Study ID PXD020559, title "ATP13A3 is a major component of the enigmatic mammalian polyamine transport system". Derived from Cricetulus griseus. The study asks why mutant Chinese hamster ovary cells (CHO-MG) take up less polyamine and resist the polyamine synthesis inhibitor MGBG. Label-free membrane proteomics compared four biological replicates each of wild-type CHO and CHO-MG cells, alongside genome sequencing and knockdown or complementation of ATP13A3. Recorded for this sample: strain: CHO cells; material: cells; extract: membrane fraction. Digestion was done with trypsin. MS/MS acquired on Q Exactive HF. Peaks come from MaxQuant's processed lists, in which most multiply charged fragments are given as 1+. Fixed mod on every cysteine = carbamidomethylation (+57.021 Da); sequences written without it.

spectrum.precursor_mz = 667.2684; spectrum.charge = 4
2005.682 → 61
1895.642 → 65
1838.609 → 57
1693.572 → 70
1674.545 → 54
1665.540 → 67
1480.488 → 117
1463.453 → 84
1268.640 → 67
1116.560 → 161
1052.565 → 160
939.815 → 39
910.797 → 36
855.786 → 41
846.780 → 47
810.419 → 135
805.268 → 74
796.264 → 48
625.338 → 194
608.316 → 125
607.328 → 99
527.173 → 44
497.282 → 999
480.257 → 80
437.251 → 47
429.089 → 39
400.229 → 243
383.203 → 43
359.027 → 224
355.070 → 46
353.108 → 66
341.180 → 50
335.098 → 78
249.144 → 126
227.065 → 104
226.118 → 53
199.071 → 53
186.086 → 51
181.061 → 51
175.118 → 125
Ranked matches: {"EDGNEEDKENQGDETQGQQPPQR + a calcium ion in place of two protons (+37.947 Da) (site open)": "40%"}
Annotation:
2005.682 → 61 <?>
1895.642 → 65 <b17-18>
1838.609 → 57 <b16-18>
1693.572 → 70 <?>
1674.545 → 54 <?>
1665.540 → 67 <?>
1480.488 → 117 <?>
1463.453 → 84 <?>
1268.640 → 67 <?>
1116.560 → 161 <?>
1052.565 → 160 <?>
939.815 → 39 <?>
910.797 → 36 <?>
855.786 → 41 <b15-18^2>
846.780 → 47 <?>
810.419 → 135 <y7>
805.268 → 74 <b14-18^2>
796.264 → 48 <?>
625.338 → 194 <y5>
608.316 → 125 <y5-17>
607.328 → 99 <?>
527.173 → 44 <b5-18>
497.282 → 999 <y4>
480.257 → 80 <y4-17>
437.251 → 47 <?>
429.089 → 39 <?>
400.229 → 243 <y3>
383.203 → 43 <y3-17>
359.027 → 224 <?>
355.070 → 46 <?>
353.108 → 66 <?>
341.180 → 50 <?>
335.098 → 78 <?>
249.144 → 126 <y4^2>
227.065 → 104 <b2-18>
226.118 → 53 <int QP>
199.071 → 53 <?>
186.086 → 51 <int QG>
181.061 → 51 <?>
175.118 → 125 <y1>